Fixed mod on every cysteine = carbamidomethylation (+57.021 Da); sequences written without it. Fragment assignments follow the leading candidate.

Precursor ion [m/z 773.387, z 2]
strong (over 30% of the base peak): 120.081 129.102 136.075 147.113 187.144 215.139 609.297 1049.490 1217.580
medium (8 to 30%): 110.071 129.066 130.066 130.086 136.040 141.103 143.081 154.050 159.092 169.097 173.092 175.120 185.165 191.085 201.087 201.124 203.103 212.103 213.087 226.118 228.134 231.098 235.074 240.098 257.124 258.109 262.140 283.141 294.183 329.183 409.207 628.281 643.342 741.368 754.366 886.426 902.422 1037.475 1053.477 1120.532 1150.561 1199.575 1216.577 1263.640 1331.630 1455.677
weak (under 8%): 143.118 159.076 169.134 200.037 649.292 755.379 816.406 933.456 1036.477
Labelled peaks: none made
Best hit: no reliable match
Precursor neutral mass: 1544.759 Da

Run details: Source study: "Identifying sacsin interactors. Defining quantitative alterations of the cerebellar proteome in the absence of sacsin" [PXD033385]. The study's record names Homo sapiens and Mus musculus. The sample: strain: C57BL/6; material: cerebellum; genotype: wild type; extract: whole tissue lysate (8 M urea); method: Orbitrap Exploris 480. The proteins had been digested by trypsin. The fragments were produced by HCD.